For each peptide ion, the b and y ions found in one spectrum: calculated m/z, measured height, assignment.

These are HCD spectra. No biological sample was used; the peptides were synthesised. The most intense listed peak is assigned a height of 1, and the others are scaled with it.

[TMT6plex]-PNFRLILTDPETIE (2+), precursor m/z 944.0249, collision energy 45
m=148.060 i=0.15 <y1>
m=261.145 i=0.11 <y2>
m=441.266 i=0.29 <b2>
m=542.347 i=0.07 <b7^2+>
m=588.334 i=0.24 <b3>
m=592.871 i=0.11 <b8^2+>
m=650.385 i=1.00 <b9^2+>
m=698.911 i=0.04 <b10^2+>
m=744.435 i=0.15 <b4>
m=763.432 i=0.06 <b11^2+>
m=857.519 i=0.07 <b5>
m=970.604 i=0.04 <b6>
m=1299.762 i=0.23 <b9>

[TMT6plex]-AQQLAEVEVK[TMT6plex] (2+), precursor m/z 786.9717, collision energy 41
m=301.207 i=0.72 <b1>
m=376.276 i=0.87 <y1>
m=429.266 i=0.73 <b2>
m=475.344 i=0.60 <y2>
m=557.324 i=1.00 <b3>
m=604.387 i=0.46 <y3>
m=670.409 i=0.65 <b4>
m=703.455 i=0.36 <y4>
m=741.446 i=0.53 <b5>
m=832.498 i=0.24 <y5>
m=870.488 i=0.89 <b6>
m=903.535 i=0.39 <y6>
m=969.557 i=0.39 <b7>
m=1016.619 i=0.21 <y7>
m=1098.599 i=0.43 <b8>
m=1144.677 i=0.07 <y8>
m=1197.668 i=0.09 <b9>
m=1272.736 i=0.05 <y9>

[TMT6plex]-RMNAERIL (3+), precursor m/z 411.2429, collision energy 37
m=132.102 i=0.51 <y1>
m=193.639 i=0.44 <b1^2+>
m=245.186 i=0.06 <y2>
m=259.160 i=0.04 <b2^2+>
m=316.181 i=0.25 <b3^2+>
m=351.700 i=0.21 <b4^2+>
m=386.271 i=0.06 <b1>
m=401.287 i=0.52 <y3>
m=416.221 i=1.00 <b5^2+>
m=494.271 i=0.08 <b6^2+>
m=517.312 i=0.12 <b2>
m=530.330 i=0.44 <y4>
m=550.813 i=0.08 <b7^2+>
m=601.367 i=0.55 <y5>
m=715.410 i=0.22 <y6>
m=831.434 i=0.17 <b5>
m=846.450 i=0.18 <y7>

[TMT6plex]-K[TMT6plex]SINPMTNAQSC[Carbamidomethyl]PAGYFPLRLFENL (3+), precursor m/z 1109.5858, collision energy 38
m=132.102 i=0.02 <y1>
m=246.145 i=0.02 <y2>
m=294.218 i=0.02 <b1^2+>
m=337.734 i=0.11 <b2^2+>
m=394.276 i=0.14 <b3^2+>
m=451.297 i=1.00 <b4^2+>
m=499.824 i=0.43 <b5^2+>
m=565.344 i=0.61 <b6^2+>
m=587.428 i=0.23 <b1>
m=615.868 i=0.48 <b7^2+>
m=672.889 i=0.77 <b8^2+>
m=674.460 i=0.16 <b2>
m=708.408 i=0.58 <b9^2+>
m=772.437 i=0.30 <b10^2+>
m=787.544 i=0.20 <b3>
m=791.441 i=0.05 <y6>
m=815.953 i=0.14 <b11^2+>
m=895.968 i=0.08 <b12^2+>
m=901.587 i=0.73 <b4>
m=904.525 i=0.03 <y7>
m=998.640 i=0.03 <b5>
m=1001.578 i=0.34 <y8>
m=1129.680 i=0.13 <b6>
m=1148.646 i=0.22 <y9>
m=1230.728 i=0.07 <b7>
m=1311.710 i=0.07 <y10>
m=1344.771 i=0.11 <b8>
m=1368.731 i=0.18 <y11>
m=1415.808 i=0.05 <b9>
m=1439.768 i=0.08 <y12>
m=1536.821 i=0.36 <y13>
m=1543.867 i=0.02 <b10>
m=1696.852 i=0.05 <y14>
m=1783.884 i=0.04 <y15>

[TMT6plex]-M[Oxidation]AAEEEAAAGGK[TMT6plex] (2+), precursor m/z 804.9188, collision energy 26
m=376.276 i=0.22 <y1>
m=377.206 i=0.58 <b1>
m=433.297 i=0.26 <y2>
m=448.243 i=0.44 <b2>
m=490.319 i=1.00 <y3>
m=519.280 i=0.40 <b3>
m=561.356 i=0.81 <y4>
m=632.393 i=0.65 <y5>
m=648.322 i=0.46 <b4>
m=703.430 i=0.78 <y6>
m=777.365 i=0.41 <b5>
m=832.473 i=0.50 <y7>
m=906.408 i=0.51 <b6>
m=961.515 i=0.54 <y8>
m=977.445 i=0.35 <b7>
m=1048.482 i=0.46 <b8>
m=1090.558 i=0.47 <y9>
m=1119.519 i=0.45 <b9>
m=1161.595 i=0.44 <y10>
m=1176.540 i=0.10 <b10>
m=1232.632 i=0.76 <y11>

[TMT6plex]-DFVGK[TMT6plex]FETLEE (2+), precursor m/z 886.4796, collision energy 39
m=148.060 i=0.03 <y1>
m=345.197 i=1.00 <b1>
m=492.266 i=0.59 <b2>
m=503.310 i=0.24 <b5^2+>
m=576.845 i=0.15 <b6^2+>
m=591.334 i=0.37 <b3>
m=641.366 i=0.56 <b7^2+>
m=648.355 i=0.14 <b4>
m=691.890 i=0.35 <b8^2+>
m=748.432 i=0.18 <b9^2+>
m=812.953 i=0.12 <b10^2+>
m=1005.613 i=0.04 <b5>
m=1124.604 i=0.12 <y7>
m=1152.682 i=0.02 <b6>
m=1181.625 i=0.11 <y8>
m=1280.694 i=0.04 <y9>
m=1281.724 i=0.05 <b7>
m=1427.762 i=0.03 <y10>

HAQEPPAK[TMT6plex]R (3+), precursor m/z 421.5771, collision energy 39
m=175.119 i=0.38 <y1>
m=209.103 i=0.52 <b2>
m=302.211 i=0.02 <y3^2+>
m=337.162 i=0.06 <b3>
m=350.737 i=0.11 <y4^2+>
m=399.263 i=1.00 <y5^2+>
m=463.785 i=0.03 <y6^2+>
m=466.204 i=0.11 <b4>
m=527.814 i=0.09 <y7^2+>
m=563.333 i=0.22 <y8^2+>
m=700.467 i=0.14 <y4>
m=797.519 i=0.26 <y5>
m=926.562 i=0.03 <y6>

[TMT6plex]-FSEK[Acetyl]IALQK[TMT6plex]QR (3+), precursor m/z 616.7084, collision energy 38
m=175.119 i=0.70 <y1>
m=303.178 i=0.15 <y2>
m=330.721 i=0.06 <y3^2+>
m=377.239 i=0.46 <b1>
m=382.213 i=0.31 <b4^2+>
m=394.751 i=0.08 <y4^2+>
m=438.755 i=0.11 <b5^2+>
m=451.293 i=0.13 <y5^2+>
m=464.271 i=0.18 <b2>
m=474.274 i=0.07 <b6^2+>
m=486.811 i=0.13 <y6^2+>
m=543.353 i=0.11 <y7^2+>
m=593.313 i=0.45 <b3>
m=628.406 i=0.34 <y8^2+>
m=660.435 i=0.15 <y3>
m=692.927 i=0.12 <y9^2+>
m=736.443 i=0.49 <y10^2+>
m=763.419 i=1.00 <b4>
m=773.474 i=0.10 <b9^2+>
m=788.494 i=0.23 <y4>
m=837.503 i=0.40 <b10^2+>
m=876.503 i=0.35 <b5>
m=901.578 i=0.19 <y5>
m=947.540 i=0.36 <b6>
m=972.615 i=0.37 <y6>
m=1060.624 i=0.09 <b7>
m=1085.699 i=0.11 <y7>
m=1188.683 i=0.05 <b8>
m=1255.805 i=0.05 <y8>

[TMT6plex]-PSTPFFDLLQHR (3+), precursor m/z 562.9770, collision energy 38
m=175.119 i=0.24 <y1>
m=277.164 i=0.04 <y4^2+>
m=312.178 i=0.17 <y2>
m=333.706 i=0.05 <y5^2+>
m=391.219 i=0.03 <y6^2+>
m=414.255 i=0.13 <b2>
m=440.236 i=0.33 <y3>
m=464.754 i=0.03 <y7^2+>
m=515.303 i=1.00 <b3>
m=553.320 i=0.36 <y4>
m=586.814 i=0.01 <y9^2+>
m=666.405 i=0.28 <y5>
m=759.424 i=0.34 <b5>
m=781.432 i=0.31 <y6>
m=906.492 i=0.02 <b6>
m=928.500 i=0.18 <y7>
m=1021.519 i=0.16 <b7>
m=1075.568 i=0.04 <y8>
m=1134.603 i=0.01 <b8>
m=1172.621 i=0.01 <y9>

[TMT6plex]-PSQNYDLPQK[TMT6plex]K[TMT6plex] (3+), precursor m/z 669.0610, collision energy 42
m=367.270 i=0.08 <y2^2+>
m=376.276 i=0.85 <y1>
m=414.255 i=0.33 <b2>
m=479.826 i=0.51 <y4^2+>
m=536.368 i=0.40 <y5^2+>
m=542.314 i=0.39 <b3>
m=656.357 i=0.41 <b4>
m=733.534 i=0.15 <y2>
m=819.420 i=0.12 <b5>
m=861.592 i=0.06 <y3>
m=934.447 i=1.00 <b6>
m=958.645 i=0.40 <y4>
m=1047.531 i=0.16 <b7>
m=1071.729 i=0.09 <y5>

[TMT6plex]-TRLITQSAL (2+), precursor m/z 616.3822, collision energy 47
m=132.102 i=1.00 <y1>
m=203.139 i=0.42 <y2>
m=331.218 i=0.30 <b1>
m=357.247 i=0.18 <b4^2+>
m=407.771 i=0.33 <b5^2+>
m=471.800 i=0.79 <b6^2+>
m=487.319 i=0.48 <b2>
m=515.316 i=0.30 <b7^2+>
m=550.835 i=0.09 <b8^2+>
m=600.403 i=0.24 <b3>
m=713.487 i=0.15 <b4>
m=814.535 i=0.24 <b5>
m=942.593 i=0.12 <b6>
m=1029.625 i=0.09 <b7>

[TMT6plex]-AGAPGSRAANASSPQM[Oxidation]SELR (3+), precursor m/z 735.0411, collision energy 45
m=175.119 i=0.81 <y1>
m=288.203 i=0.84 <y2>
m=301.207 i=0.22 <b1>
m=358.229 i=0.32 <b2>
m=413.740 i=0.14 <b7^2+>
m=417.246 i=0.20 <y3>
m=429.266 i=1.00 <b3>
m=449.259 i=0.03 <b8^2+>
m=484.777 i=0.04 <b9^2+>
m=504.278 i=0.19 <y4>
m=526.319 i=0.02 <b4>
m=541.799 i=0.18 <b10^2+>
m=577.317 i=0.10 <b11^2+>
m=583.340 i=0.21 <b5>
m=620.833 i=0.23 <b12^2+>
m=664.349 i=0.47 <b13^2+>
m=670.372 i=0.13 <b6>
m=712.876 i=0.04 <b14^2+>
m=767.376 i=0.01 <y14^2+>
m=776.905 i=0.20 <b15^2+>
m=779.372 i=0.02 <y6>
m=876.424 i=0.02 <y7>
m=963.456 i=0.01 <y8>
m=1050.488 i=0.01 <y9>
m=1082.590 i=0.02 <b10>
m=1240.660 i=0.02 <b12>
m=1327.692 i=0.05 <b13>

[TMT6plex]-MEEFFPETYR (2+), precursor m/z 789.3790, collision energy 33
m=175.119 i=1.00 <y1>
m=333.166 i=0.02 <y5^2+>
m=338.182 i=0.18 <y2>
m=361.211 i=0.57 <b1>
m=439.230 i=0.83 <y3>
m=490.253 i=0.55 <b2>
m=568.273 i=0.02 <y4>
m=619.296 i=0.75 <b3>
m=665.325 i=0.46 <y5>
m=766.364 i=0.98 <b4>
m=812.394 i=0.25 <y6>
m=913.433 i=0.98 <b5>
m=959.462 i=0.30 <y7>
m=1010.485 i=0.02 <b6>
m=1088.505 i=0.24 <y8>
m=1139.528 i=0.25 <b7>
m=1217.547 i=0.25 <y9>
m=1240.576 i=0.08 <b8>
m=1403.639 i=0.08 <b9>